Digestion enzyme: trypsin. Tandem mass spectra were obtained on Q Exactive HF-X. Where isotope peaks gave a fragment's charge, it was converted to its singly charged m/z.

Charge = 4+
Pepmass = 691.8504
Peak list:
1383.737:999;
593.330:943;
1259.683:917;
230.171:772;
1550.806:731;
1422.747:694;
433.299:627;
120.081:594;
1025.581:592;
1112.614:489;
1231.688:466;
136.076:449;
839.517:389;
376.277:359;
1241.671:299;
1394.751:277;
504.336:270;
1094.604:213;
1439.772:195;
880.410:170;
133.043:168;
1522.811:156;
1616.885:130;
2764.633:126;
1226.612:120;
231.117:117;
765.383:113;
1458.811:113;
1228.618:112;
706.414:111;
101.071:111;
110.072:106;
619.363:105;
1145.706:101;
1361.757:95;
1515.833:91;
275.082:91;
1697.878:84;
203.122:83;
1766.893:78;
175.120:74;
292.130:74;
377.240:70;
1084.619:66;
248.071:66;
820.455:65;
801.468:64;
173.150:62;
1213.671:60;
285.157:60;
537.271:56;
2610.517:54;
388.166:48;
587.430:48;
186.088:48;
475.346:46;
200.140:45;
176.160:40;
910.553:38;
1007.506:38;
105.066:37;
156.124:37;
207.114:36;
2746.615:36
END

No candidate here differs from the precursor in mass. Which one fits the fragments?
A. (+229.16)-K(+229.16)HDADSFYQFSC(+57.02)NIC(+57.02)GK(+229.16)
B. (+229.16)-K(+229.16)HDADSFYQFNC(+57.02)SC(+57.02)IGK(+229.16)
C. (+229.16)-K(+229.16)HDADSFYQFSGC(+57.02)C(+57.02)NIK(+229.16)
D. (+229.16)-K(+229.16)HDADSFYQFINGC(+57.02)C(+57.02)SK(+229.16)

A, that is, (+229.16)-K(+229.16)HDADSFYQFSC(+57.02)NIC(+57.02)GK(+229.16).

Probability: 0.99
Peak identities:
mz,ion
593.330,y3
1259.683,b7
230.171,intact tag
1550.806,b9
1422.747,b8
433.299,y2
120.081,imm F
1025.581,b5
1112.614,b6
1231.688,a7
136.076,imm Y
839.517,b3
376.277,y1
1241.671,b7-18
1394.751,a8
1094.604,b6-18
133.043,imm C(cam)
1522.811,a9
706.414,y4
101.071,imm Q
110.072,imm H
275.082,int. C(+57.02)N
1697.878,b10
1766.893,b11-18
292.130,int. YQ
1084.619,a6
248.071,int. SC(+57.02)
820.455,y5
388.166,int. C(+57.02)NI
587.430,b1
910.553,b4